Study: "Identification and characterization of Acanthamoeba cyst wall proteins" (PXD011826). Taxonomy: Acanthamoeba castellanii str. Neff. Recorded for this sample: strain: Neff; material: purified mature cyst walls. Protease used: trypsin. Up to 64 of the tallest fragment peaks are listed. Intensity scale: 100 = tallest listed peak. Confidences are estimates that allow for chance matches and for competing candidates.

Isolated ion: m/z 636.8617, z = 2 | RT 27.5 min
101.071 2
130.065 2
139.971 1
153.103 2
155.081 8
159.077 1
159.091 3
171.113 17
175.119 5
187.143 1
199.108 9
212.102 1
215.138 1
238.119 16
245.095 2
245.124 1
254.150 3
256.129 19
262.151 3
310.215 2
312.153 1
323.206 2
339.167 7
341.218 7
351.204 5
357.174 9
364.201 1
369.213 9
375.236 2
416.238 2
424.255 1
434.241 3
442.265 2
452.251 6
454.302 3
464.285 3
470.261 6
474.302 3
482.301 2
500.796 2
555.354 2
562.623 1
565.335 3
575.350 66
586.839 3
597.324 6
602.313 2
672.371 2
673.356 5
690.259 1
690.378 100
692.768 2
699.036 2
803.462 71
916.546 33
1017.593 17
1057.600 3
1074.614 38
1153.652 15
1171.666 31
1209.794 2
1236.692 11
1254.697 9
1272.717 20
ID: TPGTLLDTVLSR
Conf.: secure, 99%
Next best: -
Elemental formula: C55H97N15O19
Precursor mass error: +0.3 ppm
Backbone bonds with an ion: 11 of 11
Identified fragments: 175.119 [y1 +R], 262.151 [y2 +S], 375.236 [y3 +L], 474.302 [y4 +V], 575.350 [y5 +T], 690.378 [y6 +D], 803.462 [y7 +L], 916.546 [y8 +L], 1017.593 [y9 +T], 1074.614 [y10 +G], 1171.666 [y11 +P], 199.108 [b2 +TP], 256.129 [b3 +G], 357.174 [b4 +T], 470.261 [b5 +L], 245.124 [y2-NH3], 672.371 [y6-H2O], 673.356 [y6-NH3], 1153.652 [y11-H2O], 238.119 [b3-H2O], 339.167 [b4-H2O], 452.251 [b5-H2O], 565.335 [b6-H2O], 171.113 [a2], 442.265 [a5], 1272.717 [prec], 155.081 [internal-PG], 159.077 [internal-GT], 187.143 [internal-TL-CO], 215.138 [internal-TL], 369.213 [internal-PGTL], 597.324 [internal-PGTLLD]